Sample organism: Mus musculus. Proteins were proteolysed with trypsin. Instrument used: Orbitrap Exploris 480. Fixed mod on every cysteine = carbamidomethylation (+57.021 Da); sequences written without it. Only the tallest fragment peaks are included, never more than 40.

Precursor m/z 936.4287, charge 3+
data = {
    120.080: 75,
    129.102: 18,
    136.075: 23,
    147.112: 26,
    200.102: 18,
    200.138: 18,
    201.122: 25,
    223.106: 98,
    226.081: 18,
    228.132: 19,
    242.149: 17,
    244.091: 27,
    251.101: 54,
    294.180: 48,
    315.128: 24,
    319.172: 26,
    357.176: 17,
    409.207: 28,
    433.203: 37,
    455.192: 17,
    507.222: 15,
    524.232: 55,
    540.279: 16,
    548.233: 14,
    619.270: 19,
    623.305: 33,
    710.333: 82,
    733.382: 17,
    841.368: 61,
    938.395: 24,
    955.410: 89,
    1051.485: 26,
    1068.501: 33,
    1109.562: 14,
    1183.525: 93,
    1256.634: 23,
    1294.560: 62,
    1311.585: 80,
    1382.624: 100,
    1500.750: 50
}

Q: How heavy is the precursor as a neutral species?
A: The m/z less the proton mass (1.00728), all multiplied by 3, is 2806.264 Da.

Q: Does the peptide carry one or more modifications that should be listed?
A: The answer is no.

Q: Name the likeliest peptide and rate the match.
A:
#1 SYFGLDDASLENIAQDLNMSVDDFK, 0.99

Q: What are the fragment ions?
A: Imm-F = 120.080, y1-H2O = 129.102, Imm-Y = 136.075, y1 = 147.112, internal-AQ = 200.102, internal-NI-CO = 200.138, internal-SL = 201.122, a2 = 223.106, internal-EN-H2O = 226.081, internal-NI = 228.132, internal-EN = 244.091, b2 = 251.101, y2 = 294.180, internal-AQD = 315.128, internal-LEN = 357.176, y3 = 409.207, b4 = 455.192, y4 = 524.232, y5 = 623.305, y6 = 710.333, y7 = 841.368, b9-H2O = 938.395, y8 = 955.410, y9 = 1068.501, y10 = 1183.525, b12-H2O = 1294.560, y11 = 1311.585, y12 = 1382.624

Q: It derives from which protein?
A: T-cell-specific guanine nucleotide triphosphate-binding protein 1 (Tgtp1, Q62293), residues 304 to 328.